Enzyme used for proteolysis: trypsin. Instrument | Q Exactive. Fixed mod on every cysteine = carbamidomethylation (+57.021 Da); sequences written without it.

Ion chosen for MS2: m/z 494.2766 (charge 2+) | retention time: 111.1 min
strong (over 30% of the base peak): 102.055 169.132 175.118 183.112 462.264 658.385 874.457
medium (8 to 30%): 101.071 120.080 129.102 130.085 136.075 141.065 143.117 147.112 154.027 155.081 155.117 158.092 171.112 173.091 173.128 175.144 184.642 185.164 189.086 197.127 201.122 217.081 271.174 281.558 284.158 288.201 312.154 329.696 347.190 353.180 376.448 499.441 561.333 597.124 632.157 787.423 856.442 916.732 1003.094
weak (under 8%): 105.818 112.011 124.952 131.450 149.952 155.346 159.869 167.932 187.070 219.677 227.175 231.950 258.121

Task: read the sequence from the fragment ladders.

In neutral form, the 2+ precursor at m/z 494.2766 has a mass of 986.539 Da.

Reading from the C-terminal end, the y series starts at water plus a proton (19.018):
y1 175.118: +156.100 = R
y2 288.201: +113.083 = L/I
y4 462.264: +174.063 = a gap consistent with S + S
y5 561.333: +99.069 = V
y6 658.385: +97.052 = P
y7 787.423: +129.038 = E
y8 874.457: +87.034 = S
Last y ion to MH+: 113.09 = L/I

Reading, N- to C-terminus: LSEPV<gap 174.063>LR (unresolved stretches are given as masses). Any L could be I.

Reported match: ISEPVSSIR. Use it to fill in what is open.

174.063 = SS (calculated 174.064)
Its calculated mass is 986.540 Da, and the precursor gives 986.539.

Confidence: 99%
Fragment annotation: 102.055 = imm E | 158.092 = y1-NH3 | 169.132 = internal-PV-CO | 173.128 = a2 | 175.118 = y1 | 183.112 = b2-H2O | 189.086 = internal-SE-CO | 197.127 = internal-PV | 201.122 = b2 | 217.081 = internal-SE | 271.174 = y2-NH3 | 284.158 = internal-PVS | 288.201 = y2 | 312.154 = b3-H2O | 329.696 = y6++ | 462.264 = y4 | 561.333 = y5 | 658.385 = y6 | 787.423 = y7 | 856.442 = y8-H2O | 874.457 = y8